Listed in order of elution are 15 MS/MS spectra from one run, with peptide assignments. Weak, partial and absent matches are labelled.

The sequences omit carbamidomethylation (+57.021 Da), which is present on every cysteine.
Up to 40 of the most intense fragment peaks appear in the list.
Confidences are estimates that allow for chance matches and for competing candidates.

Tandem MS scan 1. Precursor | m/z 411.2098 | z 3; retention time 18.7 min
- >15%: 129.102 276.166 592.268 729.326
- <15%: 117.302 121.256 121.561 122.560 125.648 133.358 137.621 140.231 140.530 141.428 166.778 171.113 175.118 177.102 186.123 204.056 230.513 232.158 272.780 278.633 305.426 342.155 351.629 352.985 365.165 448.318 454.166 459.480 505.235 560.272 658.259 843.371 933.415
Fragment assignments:
276.166 → y2
592.268 → y5
729.326 → y6
186.123 → int. GK
933.415 → y8
365.165 → y6++
505.235 → y4
454.166 → int. HSND
175.118 → y1
342.155 → int. GFH
171.113 → b2
Interpretation: LGKGFHSNDTR - very high, 99%
Calculated monoisotopic mass: 1230.6105 Da; Order not fixed by the main ion series: L1-G2, G4-F5, N8-D9

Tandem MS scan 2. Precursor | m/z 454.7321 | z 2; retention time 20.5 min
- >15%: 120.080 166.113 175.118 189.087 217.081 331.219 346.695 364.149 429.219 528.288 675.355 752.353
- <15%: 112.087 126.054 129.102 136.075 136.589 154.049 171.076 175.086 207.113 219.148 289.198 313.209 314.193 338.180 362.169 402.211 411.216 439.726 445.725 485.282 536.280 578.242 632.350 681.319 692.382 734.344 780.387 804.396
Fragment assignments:
217.081 → b2
189.087 → a2
175.118 → y1
346.695 → y5++
675.355 → y5-NH3
331.219 → y2
120.080 → immonium F
528.288 → y4-NH3
429.219 → y3-NH3
364.149 → b3
314.193 → y2-NH3
362.169 → int. FVD
313.209 → y2-H2O
112.087 → immonium R-NH3
578.242 → b5
411.216 → y6++
692.382 → y5
445.725 → precursor-H2O++
804.396 → y6-NH3
402.211 → y6-H2O++
338.180 → y5-NH3++
734.344 → b6
Interpretation: SEFVDRR - very high, 98%
Calculated monoisotopic mass: 907.4512 Da; Order not fixed by the main ion series: V4-D5

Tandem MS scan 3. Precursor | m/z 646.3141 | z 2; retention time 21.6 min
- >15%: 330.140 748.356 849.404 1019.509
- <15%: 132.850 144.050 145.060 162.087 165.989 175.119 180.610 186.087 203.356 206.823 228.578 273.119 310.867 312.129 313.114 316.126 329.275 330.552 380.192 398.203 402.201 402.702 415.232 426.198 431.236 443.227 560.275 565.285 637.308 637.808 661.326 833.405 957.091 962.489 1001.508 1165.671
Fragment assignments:
849.404 → y8
1019.509 → y10
748.356 → y7
330.140 → b4
661.326 → y6
962.489 → y9
273.119 → b3
186.087 → int. GQ
415.232 → a5
431.236 → y4
145.060 → b2
175.119 → y1
560.275 → y5
565.285 → y11-H2O++
443.227 → b5
426.198 → b5-NH3
637.808 → precursor-H2O++ iso1
1001.508 → y10-H2O
312.129 → b4-H2O
637.308 → precursor-H2O++
313.114 → b4-NH3
Interpretation: SGQGITSTEAANR - very high, 99%
Calculated monoisotopic mass: 1290.6164 Da; Order not fixed by the main ion series: S1-G2, A10-N12

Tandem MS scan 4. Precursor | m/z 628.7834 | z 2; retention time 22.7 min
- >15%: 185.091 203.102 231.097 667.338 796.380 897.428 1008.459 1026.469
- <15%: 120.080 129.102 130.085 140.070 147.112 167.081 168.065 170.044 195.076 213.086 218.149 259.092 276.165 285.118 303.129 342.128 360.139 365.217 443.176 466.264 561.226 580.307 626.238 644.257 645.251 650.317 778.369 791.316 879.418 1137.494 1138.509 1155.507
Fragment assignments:
203.102 → a2
231.097 → b2
1026.469 → y9
897.428 → y8
667.338 → y6
796.380 → y7
1008.459 → y9-H2O
213.086 → b2-H2O
365.217 → y3
218.149 → y2
147.112 → y1
360.139 → b3
580.307 → y5
466.264 → y4
129.102 → y1-H2O
342.128 → b3-H2O
879.418 → y8-H2O
778.369 → y7-H2O
1155.507 → y10
1137.494 → y10-H2O
650.317 → y6-NH3
130.085 → y1-NH3
120.080 → immonium F
259.092 → int. EE
443.176 → b4-H2O
285.118 → int. SNT-H2O
303.129 → int. SNT
Interpretation: TEETESNTFAK - very high, 99%
Calculated monoisotopic mass: 1255.5568 Da; Order not fixed by the main ion series: none

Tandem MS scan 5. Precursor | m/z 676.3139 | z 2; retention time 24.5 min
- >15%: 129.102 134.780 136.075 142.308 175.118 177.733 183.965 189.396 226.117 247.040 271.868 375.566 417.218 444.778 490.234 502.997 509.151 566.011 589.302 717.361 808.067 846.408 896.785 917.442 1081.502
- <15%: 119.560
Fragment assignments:
917.442 → y8
846.408 → y7
717.361 → y6
136.075 → immonium Y
589.302 → y5
175.118 → y1
490.234 → y4
Interpretation: GDVYAEQVNNSR - very high, 99%
Calculated monoisotopic mass: 1350.6164 Da; Order not fixed by the main ion series: G1-Y4, N9-S11

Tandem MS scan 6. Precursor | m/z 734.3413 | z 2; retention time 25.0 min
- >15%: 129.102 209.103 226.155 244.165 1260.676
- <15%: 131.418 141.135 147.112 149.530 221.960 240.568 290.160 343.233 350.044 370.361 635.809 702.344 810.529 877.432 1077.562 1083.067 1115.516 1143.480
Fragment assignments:
244.165 → y2
129.102 → y1-H2O
226.155 → y2-H2O
147.112 → y1
702.344 → precursor-CH4SO++
1077.562 → y9
343.233 → y3
Interpretation: GDAM[Oxidation]KDEQSFVPK - high, 90%
Calculated monoisotopic mass: 1466.6711 Da; Order not fixed by the main ion series: G1-M4, K5-F10

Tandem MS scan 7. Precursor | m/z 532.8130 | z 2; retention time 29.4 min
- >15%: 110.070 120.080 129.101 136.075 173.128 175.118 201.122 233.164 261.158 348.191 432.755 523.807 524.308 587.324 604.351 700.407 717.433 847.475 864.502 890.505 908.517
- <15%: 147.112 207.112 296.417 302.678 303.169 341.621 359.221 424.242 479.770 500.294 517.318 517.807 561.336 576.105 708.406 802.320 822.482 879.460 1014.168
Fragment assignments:
173.128 → a2
175.118 → y1
120.080 → immonium F
201.122 → b2
587.324 → y5-NH3
847.475 → y7-NH3
348.191 → b3
432.755 → y7++
604.351 → y5
700.407 → y6-NH3
524.308 → precursor-H2O++ iso1
717.433 → y6
523.807 → precursor-H2O++
233.164 → int. LF-CO
890.505 → b8
864.502 → y7
261.158 → int. LF
500.294 → y4-NH3
517.318 → y4
424.242 → y7-NH3++
359.221 → y6++
302.678 → y5++
Interpretation: SLFLSSVRR - very high, 99%
Calculated monoisotopic mass: 1063.6138 Da; Order not fixed by the main ion series: S1-L2, S6-R8

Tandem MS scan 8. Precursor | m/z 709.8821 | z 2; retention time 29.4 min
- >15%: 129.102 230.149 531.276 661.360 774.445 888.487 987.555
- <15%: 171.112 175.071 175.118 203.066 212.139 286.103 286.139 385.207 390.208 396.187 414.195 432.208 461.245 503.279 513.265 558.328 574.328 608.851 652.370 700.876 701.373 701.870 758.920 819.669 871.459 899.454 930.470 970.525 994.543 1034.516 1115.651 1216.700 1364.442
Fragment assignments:
888.487 → y8
987.555 → y9
661.360 → y6
774.445 → y7
230.149 → int. TK
531.276 → b5
1115.651 → y10
461.245 → y4
558.328 → y10++
513.265 → b5-H2O
212.139 → int. TK-H2O
970.525 → y9-NH3
286.103 → b3-H2O
432.208 → b4
574.328 → y5
652.370 → y12++
608.851 → y11++
871.459 → y8-NH3
503.279 → a5
414.195 → b4-H2O
390.208 → y3
701.373 → precursor-NH3++
700.876 → precursor-H2O++
175.118 → y1
1216.700 → y11
203.066 → b2
175.071 → a2
Interpretation: DSTKVNLSLANTR - very high, 99%
Calculated monoisotopic mass: 1417.7525 Da; Order not fixed by the main ion series: N11-T12

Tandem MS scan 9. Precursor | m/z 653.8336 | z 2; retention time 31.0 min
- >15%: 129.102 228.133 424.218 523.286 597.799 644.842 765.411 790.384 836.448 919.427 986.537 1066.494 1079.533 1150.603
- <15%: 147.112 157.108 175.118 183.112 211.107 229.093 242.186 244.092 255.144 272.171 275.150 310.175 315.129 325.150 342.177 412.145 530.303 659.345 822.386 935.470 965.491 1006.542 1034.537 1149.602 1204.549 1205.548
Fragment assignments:
129.102 → y1-H2O
836.448 → y7
765.411 → y6
228.133 → b2
424.218 → y3
1079.533 → y9
523.286 → y4
310.175 → y2
965.491 → y8
211.107 → b2-NH3
315.129 → int. NEA
325.150 → b3-NH3
147.112 → y1
342.177 → b3
Interpretation: LNNEALEVNYK - very high, 99%
Calculated monoisotopic mass: 1305.6565 Da; Order not fixed by the main ion series: L1-N2, L6-E7
Probable second peptide in the scan: IKFEMEQNLR, 2+, precursor 654.34. Ions: y1 175.118, b2 242.186, y4 530.303, y5 659.345, y6 790.384, y7 919.427, y8 1066.494

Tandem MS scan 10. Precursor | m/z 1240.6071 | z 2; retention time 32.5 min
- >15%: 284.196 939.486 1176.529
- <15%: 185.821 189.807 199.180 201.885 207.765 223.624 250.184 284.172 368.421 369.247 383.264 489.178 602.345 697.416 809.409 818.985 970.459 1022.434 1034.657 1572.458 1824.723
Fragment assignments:
939.486 → y8
284.196 → b3
697.416 → b7
199.180 → a2
369.247 → int. IGVV
284.172 → y2
383.264 → b4
Interpretation: IIGVVSQINEEDEDPSKDDIHK - low, 60%

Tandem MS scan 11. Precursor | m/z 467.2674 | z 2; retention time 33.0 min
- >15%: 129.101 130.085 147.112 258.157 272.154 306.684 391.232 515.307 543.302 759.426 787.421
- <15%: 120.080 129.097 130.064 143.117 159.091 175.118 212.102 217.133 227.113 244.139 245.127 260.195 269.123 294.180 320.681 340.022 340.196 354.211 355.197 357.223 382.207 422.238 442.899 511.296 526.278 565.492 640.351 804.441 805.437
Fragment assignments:
543.302 → b4
759.426 → a6
147.112 → y1
130.085 → y1-NH3
129.101 → y1-H2O
515.307 → a4
787.421 → b6
272.154 → b4++
391.232 → y3
217.133 → int. PF-CO
244.139 → b2
294.180 → y2
357.223 → b3
245.127 → int. PF
320.681 → b5++
227.113 → b2-NH3
640.351 → b5
340.196 → b3-NH3
120.080 → immonium F
526.278 → b4-NH3
159.091 → immonium W
Interpretation: SRLWPFK - very high, 98%
Calculated monoisotopic mass: 932.5232 Da; Order not fixed by the main ion series: S1-R2

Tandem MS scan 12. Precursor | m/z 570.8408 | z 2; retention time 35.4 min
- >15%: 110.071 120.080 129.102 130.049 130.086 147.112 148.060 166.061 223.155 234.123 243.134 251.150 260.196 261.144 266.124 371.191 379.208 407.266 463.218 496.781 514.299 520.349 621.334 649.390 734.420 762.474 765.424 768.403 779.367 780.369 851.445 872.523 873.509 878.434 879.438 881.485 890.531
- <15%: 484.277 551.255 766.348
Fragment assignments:
251.150 → b2
890.531 → y7
110.071 → immonium H
514.299 → y8++
147.112 → y1
120.080 → immonium F
129.102 → y1-H2O
762.474 → y6
223.155 → a2
873.509 → y7-NH3
260.196 → y2
734.420 → b6
621.334 → b5
379.208 → b3
872.523 → y7-H2O
881.485 → b7
130.086 → y1-NH3
520.349 → y4
407.266 → y3
266.124 → int. HQ
371.191 → int. QIE
649.390 → y5
243.134 → int. IE
484.277 → int. QIEL
Interpretation: IHQIELFLK - very high, 99%
Calculated monoisotopic mass: 1139.6703 Da; Order not fixed by the main ion series: none

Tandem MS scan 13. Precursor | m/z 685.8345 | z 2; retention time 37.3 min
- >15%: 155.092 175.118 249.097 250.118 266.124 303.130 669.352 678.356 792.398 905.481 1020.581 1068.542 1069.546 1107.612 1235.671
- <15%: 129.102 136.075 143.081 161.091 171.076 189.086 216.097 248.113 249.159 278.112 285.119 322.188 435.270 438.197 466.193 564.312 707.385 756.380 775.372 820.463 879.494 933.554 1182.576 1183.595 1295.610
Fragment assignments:
792.398 → y6
905.481 → y7
1068.542 → y8
678.356 → y5
175.118 → y1
303.130 → b3
285.119 → b3-H2O
171.076 → b2-H2O
466.193 → b4
189.086 → b2
435.270 → y3
1182.576 → y9
775.372 → y6-NH3
161.091 → a2
564.312 → y4
438.197 → a4
136.075 → immonium Y
322.188 → y2
Interpretation: STNYINNELFR - very high, 99%
Calculated monoisotopic mass: 1369.6626 Da; Order not fixed by the main ion series: S1-T2

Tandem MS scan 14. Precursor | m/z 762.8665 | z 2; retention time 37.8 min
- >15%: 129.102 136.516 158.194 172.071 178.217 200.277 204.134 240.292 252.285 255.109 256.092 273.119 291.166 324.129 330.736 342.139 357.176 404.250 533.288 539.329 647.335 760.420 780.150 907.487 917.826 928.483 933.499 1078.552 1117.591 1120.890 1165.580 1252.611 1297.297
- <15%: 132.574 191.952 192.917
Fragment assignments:
291.166 → y3
1252.611 → y12
907.487 → y8
647.335 → y6
1078.552 → y10
760.420 → y7
1165.580 → y11
404.250 → y4
273.119 → b3
204.134 → y2
172.071 → b2
533.288 → y5
255.109 → b3-H2O
357.176 → int. LNE
256.092 → b3-NH3
342.139 → b4-H2O
129.102 → y1-H2O
Interpretation: NGTSSGNFLNELSGK - very high, 99%
Calculated monoisotopic mass: 1523.7216 Da; Order not fixed by the main ion series: N1-G2, G6-N7, G14-K15

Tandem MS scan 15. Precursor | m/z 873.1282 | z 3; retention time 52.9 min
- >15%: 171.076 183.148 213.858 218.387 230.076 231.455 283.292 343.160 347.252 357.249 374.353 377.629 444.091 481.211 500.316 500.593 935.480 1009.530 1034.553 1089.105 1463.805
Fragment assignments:
343.160 → b3
230.076 → b2
357.249 → y3
1034.553 → y9
935.480 → y8
Interpretation: DNLLFHNIDLM[Oxidation]KLVEQYGTPLK - low, 60%

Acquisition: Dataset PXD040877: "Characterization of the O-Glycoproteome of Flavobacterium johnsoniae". This one is from Flavobacterium johnsoniae UW101. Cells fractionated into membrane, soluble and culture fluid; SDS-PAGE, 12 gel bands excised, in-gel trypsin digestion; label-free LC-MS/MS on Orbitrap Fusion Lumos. Proteins were cut into peptides with trypsin. The data come from Orbitrap Fusion Lumos.